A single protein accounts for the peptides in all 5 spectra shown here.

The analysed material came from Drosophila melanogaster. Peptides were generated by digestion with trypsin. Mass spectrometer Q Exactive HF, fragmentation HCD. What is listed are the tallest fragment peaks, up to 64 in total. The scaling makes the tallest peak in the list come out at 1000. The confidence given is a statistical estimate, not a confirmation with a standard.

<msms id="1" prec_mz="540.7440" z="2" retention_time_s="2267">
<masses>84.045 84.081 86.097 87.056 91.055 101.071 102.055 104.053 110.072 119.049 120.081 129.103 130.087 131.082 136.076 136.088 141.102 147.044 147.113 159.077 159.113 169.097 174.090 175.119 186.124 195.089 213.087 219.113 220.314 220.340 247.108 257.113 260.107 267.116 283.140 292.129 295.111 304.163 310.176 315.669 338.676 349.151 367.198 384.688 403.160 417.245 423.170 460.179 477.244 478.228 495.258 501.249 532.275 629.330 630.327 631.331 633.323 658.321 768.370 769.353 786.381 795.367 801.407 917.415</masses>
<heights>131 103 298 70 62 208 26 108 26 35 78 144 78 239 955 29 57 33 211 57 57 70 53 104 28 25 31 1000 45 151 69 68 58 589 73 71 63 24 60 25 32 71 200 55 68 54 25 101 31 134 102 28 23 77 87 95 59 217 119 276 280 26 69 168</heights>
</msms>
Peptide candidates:
#1 YMQYQGYK (99%)
Identified fragments: 147.113: y1 +K, 310.176: y2 +Y, 367.198: y3 +G, 495.258: y4 +Q, 658.321: y5 +Y, 786.381: y6 +Q, 917.415: y7 +M, 295.111: b2 +YM, 423.170: b3 +Q, 129.103: y1-H2O, 130.087: y1-NH3, 477.244: y4-H2O, 478.228: y4-NH3, 769.353: y6-NH3, 267.116: a2, 260.107: internal-MQ, 292.129: internal-QY, 349.151: internal-YQG, 84.045: imm(Q-NH3), 84.081: imm(K-NH3), 101.071: imm(Q), 104.053: imm(M), 136.076: imm(Y)

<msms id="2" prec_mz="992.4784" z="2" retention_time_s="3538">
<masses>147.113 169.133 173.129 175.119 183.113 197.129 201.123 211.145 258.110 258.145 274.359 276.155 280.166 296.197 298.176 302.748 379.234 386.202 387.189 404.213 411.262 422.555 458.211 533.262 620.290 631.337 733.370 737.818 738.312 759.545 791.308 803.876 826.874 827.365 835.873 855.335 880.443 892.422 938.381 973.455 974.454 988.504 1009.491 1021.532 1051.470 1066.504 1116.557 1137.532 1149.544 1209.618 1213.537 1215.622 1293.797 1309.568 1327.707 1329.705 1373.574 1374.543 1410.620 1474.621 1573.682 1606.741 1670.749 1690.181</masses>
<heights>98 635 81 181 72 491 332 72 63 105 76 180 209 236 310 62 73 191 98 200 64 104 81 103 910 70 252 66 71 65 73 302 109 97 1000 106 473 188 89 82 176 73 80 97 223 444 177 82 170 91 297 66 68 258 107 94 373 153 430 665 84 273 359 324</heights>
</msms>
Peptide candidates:
#1 LSLPVTC(cam)M(ox)GEFISEQEK (99%)
Identified fragments: 147.113: y1 +K, 276.155: y2 +E, 404.213: y3 +Q, 533.262: y4 +E, 620.290: y5 +S, 733.370: y6 +I, 880.443: y7 +F, 1009.491: y8 +E, 1066.504: y9 +G, 1213.537: y10 +M(ox), 1373.574: y11 +C(cam), 1474.621: y12 +T, 737.818: y12 2+, 1573.682: y13 +V, 1670.749: y14 +P, 835.873: y14 2+, 892.422: y15 2+ +L, 201.123: b2 +LS, 411.262: b4 +LP, 258.145: y2-H2O, 386.202: y3-H2O, 387.189: y3-NH3, 1149.544: y10-CH4SO, 1309.568: y11-CH4SO, 1410.620: y12-CH4SO, 1606.741: y14-CH4SO, 803.876: y14-CH4SO 2+, 826.874: y14-H2O 2+, 827.365: y14-NH3 2+, 183.113: b2-H2O, 296.197: b3-H2O, 173.129: a2, 169.133: internal-PV-CO, 197.129: internal-PV, 211.145: internal-LP, 258.110: internal-EQ, 280.166: internal-SLP-H2O, 298.176: internal-SLP, 458.211: internal-PVTC(cam)

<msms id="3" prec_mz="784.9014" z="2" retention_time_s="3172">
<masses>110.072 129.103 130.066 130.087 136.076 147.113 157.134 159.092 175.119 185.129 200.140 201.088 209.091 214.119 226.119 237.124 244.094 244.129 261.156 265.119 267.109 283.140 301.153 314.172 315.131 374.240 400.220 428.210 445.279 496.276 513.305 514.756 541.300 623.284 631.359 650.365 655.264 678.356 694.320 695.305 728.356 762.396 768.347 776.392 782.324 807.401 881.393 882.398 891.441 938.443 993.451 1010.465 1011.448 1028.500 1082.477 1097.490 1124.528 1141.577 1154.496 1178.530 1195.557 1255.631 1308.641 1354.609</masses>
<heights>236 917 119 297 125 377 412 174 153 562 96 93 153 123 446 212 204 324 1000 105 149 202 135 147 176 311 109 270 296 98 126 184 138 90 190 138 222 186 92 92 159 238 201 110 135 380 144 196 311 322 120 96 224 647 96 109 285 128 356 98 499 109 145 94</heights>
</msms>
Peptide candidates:
#1 LAENIHEMWALNK (99%)
Identified fragments: 147.113: y1 +K, 261.156: y2 +N, 374.240: y3 +L, 445.279: y4 +A, 631.359: y5 +W, 762.396: y6 +M, 891.441: y7 +E, 1028.500: y8 +H, 514.756: y8 2+, 1141.577: y9 +I, 1255.631: y10 +N, 728.356: y12 2+ +AE, 185.129: b2 +LA, 314.172: b3 +E, 428.210: b4 +N, 541.300: b5 +I, 678.356: b6 +H, 807.401: b7 +E, 938.443: b8 +M, 1124.528: b9 +W, 1195.557: b10 +A, 1308.641: b11 +L, 129.103: y1-H2O, 130.087: y1-NH3, 244.129: y2-NH3, 1178.530: b10-NH3, 157.134: a2, 400.220: a4, 513.305: a5, 650.365: a6, 776.392: prec-NH3 2+, 201.088: internal-AE, 244.094: internal-EN, 267.109: internal-HE, 315.131: internal-AEN, 110.072: imm(H), 159.092: imm(W)
Apparently also in the isolation window: VNSLGSEVSDEFER, 2+, precursor 784.36. Ions: 175.119: y1, 214.119: b2, 301.153: b3, 695.305: y5, 1154.496: y10, 1354.609: y12

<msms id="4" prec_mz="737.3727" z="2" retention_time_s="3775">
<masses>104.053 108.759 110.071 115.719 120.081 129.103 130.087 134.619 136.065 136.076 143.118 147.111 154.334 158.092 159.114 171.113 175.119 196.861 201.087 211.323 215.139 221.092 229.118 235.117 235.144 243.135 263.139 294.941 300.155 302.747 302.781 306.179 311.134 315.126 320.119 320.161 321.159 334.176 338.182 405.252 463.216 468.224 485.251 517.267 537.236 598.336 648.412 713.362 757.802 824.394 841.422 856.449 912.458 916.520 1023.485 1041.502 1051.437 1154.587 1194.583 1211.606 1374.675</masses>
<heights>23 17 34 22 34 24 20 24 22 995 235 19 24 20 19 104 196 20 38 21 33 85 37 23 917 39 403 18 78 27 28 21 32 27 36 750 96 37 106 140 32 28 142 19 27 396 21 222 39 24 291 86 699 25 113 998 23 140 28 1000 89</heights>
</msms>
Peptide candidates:
#1 VYGIEAQDLFYR (99%)
Identified fragments: 175.119: y1 +R, 338.182: y2 +Y, 485.251: y3 +F, 598.336: y4 +L, 713.362: y5 +D, 841.422: y6 +Q, 912.458: y7 +A, 1041.502: y8 +E, 1154.587: y9 +I, 1211.606: y10 +G, 1374.675: y11 +Y, 263.139: b2 +VY, 320.161: b3 +G, 158.092: y1-NH3, 321.159: y2-NH3, 468.224: y3-NH3, 824.394: y6-NH3, 1023.485: y8-H2O, 1194.583: y10-NH3, 235.144: a2, 143.118: internal-GI-CO, 171.113: internal-GI, 201.087: internal-EA, 215.139: internal-IE-CO, 221.092: internal-YG, 229.118: internal-DL, 243.135: internal-IE, 300.155: internal-GIE, 334.176: internal-YGI, 463.216: internal-YGIE, 120.081: imm(F), 136.076: imm(Y)

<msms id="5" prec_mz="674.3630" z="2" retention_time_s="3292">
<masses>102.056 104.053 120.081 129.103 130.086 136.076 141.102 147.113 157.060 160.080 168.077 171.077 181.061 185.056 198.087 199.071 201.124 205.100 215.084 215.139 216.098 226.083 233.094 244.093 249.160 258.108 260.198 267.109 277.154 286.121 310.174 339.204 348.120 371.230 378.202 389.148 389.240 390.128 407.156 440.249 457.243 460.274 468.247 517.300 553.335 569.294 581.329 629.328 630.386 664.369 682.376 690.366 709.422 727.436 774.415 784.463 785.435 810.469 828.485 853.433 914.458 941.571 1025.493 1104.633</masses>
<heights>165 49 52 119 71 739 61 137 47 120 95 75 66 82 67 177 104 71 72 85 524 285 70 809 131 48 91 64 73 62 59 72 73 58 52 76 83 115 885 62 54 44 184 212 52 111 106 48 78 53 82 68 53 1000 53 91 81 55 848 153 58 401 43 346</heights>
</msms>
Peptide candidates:
#1 NEYITPLGAELK (99%)
Identified fragments: 147.113: y1 +K, 260.198: y2 +L, 389.240: y3 +E, 460.274: y4 +A, 517.300: y5 +G, 630.386: y6 +L, 727.436: y7 +P, 828.485: y8 +T, 941.571: y9 +I, 1104.633: y10 +Y, 244.093: b2 +NE, 407.156: b3 +Y, 129.103: y1-H2O, 130.086: y1-NH3, 371.230: y3-H2O, 709.422: y7-H2O, 810.469: y8-H2O, 226.083: b2-H2O, 389.148: b3-H2O, 390.128: b3-NH3, 216.098: a2, 215.139: internal-IT, 249.160: internal-YI-CO, 258.108: internal-GAE, 277.154: internal-YI, 339.204: internal-PLGA, 378.202: internal-YIT, 468.247: internal-PLGAE, 581.329: internal-PLGAEL, 102.056: imm(E), 136.076: imm(Y)

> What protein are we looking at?
Ryanodine receptor (RyR, Q24498).